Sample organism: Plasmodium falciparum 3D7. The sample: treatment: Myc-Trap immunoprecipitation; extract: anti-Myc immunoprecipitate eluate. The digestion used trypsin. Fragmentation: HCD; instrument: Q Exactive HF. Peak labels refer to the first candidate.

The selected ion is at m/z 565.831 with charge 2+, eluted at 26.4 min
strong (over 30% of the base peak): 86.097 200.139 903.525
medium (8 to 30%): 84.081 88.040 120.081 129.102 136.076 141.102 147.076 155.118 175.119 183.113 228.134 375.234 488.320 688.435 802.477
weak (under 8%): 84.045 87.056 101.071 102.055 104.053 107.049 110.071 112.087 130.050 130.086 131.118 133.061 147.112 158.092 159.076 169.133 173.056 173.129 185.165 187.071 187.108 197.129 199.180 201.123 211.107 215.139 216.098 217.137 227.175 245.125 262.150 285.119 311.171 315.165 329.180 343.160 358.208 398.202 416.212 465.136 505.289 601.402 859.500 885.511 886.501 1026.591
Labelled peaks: 175.119: y1, 262.150: y2, 375.234: y3, 488.320: y4, 601.402: y5, 688.435: y6, 802.477: y7, 903.525: y8, 228.134: b2, 329.180: b3, 158.092: y1-NH3, 245.125: y2-NH3, 358.208: y3-NH3, 885.511: y8-H2O, 886.501: y8-NH3, 211.107: b2-NH3, 311.171: b3-H2O, 87.056: a1, 200.139: a2, 173.129: internal SL-CO, 183.113: internal SL-H2O, 197.129: internal IT-H2O, 199.180: internal LI-CO, 201.123: internal SL, 215.139: internal IT, 216.098: internal TN, 227.175: internal LI, 315.165: internal NSL, 416.212: internal ITNS, 86.097: immonium L/I, 112.087: immonium R-NH3
Suggested sequence: NITNSLILSR
Reliability: 99%
Could also be: none in contention
Elemental formula: C48H87N15O16
Theoretical neutral mass: 1129.6455 Da
Intensity explained: 69%
Backbone bonds with an ion: 8 of 9
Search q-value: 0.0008
Residues whose order the peaks leave open: N1-I2